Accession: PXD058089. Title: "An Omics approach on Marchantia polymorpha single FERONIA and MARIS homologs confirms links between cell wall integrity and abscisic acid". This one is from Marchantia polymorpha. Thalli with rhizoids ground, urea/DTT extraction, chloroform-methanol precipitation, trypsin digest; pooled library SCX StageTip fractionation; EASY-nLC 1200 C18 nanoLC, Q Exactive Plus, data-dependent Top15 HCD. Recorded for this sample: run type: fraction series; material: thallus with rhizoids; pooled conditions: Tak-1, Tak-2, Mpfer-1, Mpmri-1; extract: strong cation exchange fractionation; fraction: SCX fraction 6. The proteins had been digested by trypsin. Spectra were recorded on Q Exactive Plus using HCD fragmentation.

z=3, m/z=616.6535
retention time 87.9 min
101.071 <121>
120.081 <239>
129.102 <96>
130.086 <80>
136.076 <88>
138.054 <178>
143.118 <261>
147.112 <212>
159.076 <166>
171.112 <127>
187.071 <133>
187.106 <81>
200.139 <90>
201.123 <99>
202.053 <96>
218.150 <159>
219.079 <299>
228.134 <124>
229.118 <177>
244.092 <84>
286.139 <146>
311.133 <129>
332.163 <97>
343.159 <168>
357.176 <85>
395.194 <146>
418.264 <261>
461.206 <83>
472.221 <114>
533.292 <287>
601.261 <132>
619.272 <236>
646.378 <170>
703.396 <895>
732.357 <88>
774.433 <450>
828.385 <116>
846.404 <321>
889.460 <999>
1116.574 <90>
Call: AM(ox)IESALGGIDAGLDSLAK (99%)
Mods: oxidation on M2 | Monoisotopic mass: 1846.9346 Da | Precursor error: +2.2 ppm | Bonds covered: 14 of 18 | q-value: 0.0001 | Measured neutral mass: 1846.939 Da
Peak assignments: y1-H2O at 129.102, y1-NH3 at 130.086, int. LG-CO at 143.118, y1 at 147.112, int. SA at 159.076, int. LG at 171.112, int. DA at 187.071, y2-H2O at 200.139, y2-NH3 at 201.123, y2 at 218.150, b2 at 219.079, int. LGG at 228.134, int. ID at 229.118, int. DAG at 244.092, int. GID at 286.139, b3 at 332.163, int. GGID at 343.159, int. GIDA at 357.176, y4 at 418.264, b4 at 461.206, y5 at 533.292, b6-H2O at 601.261, b6 at 619.272, y6 at 646.378, y7 at 703.396, b7 at 732.357, y8 at 774.433, b9-H2O at 828.385, b9 at 846.404, y9 at 889.460